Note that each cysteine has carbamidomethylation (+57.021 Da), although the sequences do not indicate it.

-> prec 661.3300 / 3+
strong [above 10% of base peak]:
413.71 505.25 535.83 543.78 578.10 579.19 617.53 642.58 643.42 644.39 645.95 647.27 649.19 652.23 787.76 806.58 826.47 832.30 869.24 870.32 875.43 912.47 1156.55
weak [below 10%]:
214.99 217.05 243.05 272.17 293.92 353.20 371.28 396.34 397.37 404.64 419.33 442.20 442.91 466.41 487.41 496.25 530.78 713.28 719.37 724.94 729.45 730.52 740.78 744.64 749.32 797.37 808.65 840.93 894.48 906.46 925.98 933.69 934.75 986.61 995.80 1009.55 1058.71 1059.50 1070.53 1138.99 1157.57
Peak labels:
442.20 y_3 +FNR[+6.0201]
729.45 y_6 +GET
826.47 y_7 +P
413.71 y_7^2+
487.41 y_8^2+ +F
1070.53 y_9 +P
535.83 y_9^2+
617.53 y_10^2+ +Y
724.94 y_12^2+ +TN
806.58 y_13^2+ +Y
906.46 y_15^2+ +TV
272.17 b_3 +AVT
371.28 b_4 +V
749.32 b_7 +YTN
912.47 b_8 +Y
1009.55 b_9 +P
505.25 b_9^2+
1156.55 b_10 +F
579.19 b_10^2+
353.20 b_4-18
894.48 b_8-18
1157.57 b_10 13C
Likeliest peptide: AVTVYTNYPFPGETFNR[+6.0201]
Estimated confidence: almost certain, 99%
Close rivals: none
Mods: a heavy SILAC label on R17
Monoisotopic mass: 1980.9677 Da
Bonds covered: 10 of 16
Taxon: Homo sapiens
Observed mass: 1980.968 Da
Stretches of unproven order: A1-V2, T6-N7, G12-T14, F15-R17

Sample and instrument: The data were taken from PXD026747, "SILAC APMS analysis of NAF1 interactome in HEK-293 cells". The sample derives from Homo sapiens. Digestion protease: trypsin. Acquisition instrument: LTQ Orbitrap Elite. MS2 resolution: low (0.5 m/z tolerance).